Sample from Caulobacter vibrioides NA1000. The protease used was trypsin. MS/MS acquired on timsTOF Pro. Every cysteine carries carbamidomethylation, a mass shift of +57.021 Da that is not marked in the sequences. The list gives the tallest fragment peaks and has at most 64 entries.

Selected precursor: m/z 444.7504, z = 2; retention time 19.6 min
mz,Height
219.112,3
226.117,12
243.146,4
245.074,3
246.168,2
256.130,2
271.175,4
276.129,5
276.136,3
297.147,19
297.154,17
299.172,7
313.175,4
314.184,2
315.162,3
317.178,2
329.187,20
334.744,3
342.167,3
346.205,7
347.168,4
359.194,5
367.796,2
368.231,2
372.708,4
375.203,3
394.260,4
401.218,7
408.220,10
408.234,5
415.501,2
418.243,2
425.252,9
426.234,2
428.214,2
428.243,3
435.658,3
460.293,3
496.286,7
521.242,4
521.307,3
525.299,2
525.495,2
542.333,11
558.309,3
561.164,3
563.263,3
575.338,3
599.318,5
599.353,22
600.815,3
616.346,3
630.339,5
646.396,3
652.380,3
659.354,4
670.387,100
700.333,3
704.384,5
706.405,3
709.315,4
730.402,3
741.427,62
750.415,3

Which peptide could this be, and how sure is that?
- FAAGVPQAK (confident)

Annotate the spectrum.
670.387 y7 | 741.427 y8 | 599.353 y6 | 329.187 y3-NH3 | 297.154 internal PQA | 226.117 internal PQ | 542.333 y5 | 425.252 y4-H2O | 299.172 internal AAGV | 346.205 y3 | 347.168 b4 | 219.112 b2 | 525.299 y5-NH3 | 426.234 y4-NH3

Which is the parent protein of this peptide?
D-galactose 1-dehydrogenase (CCNA_01018, A0A0H3C753), residues 120 to 128.

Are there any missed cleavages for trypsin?
Zero.

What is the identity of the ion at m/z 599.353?
Ion y6 is the peak at m/z 599.353: the last 6 residues (GVPQAK), charge 1+.

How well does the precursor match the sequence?
Calculated m/z: 444.7505; error: -0.3 ppm.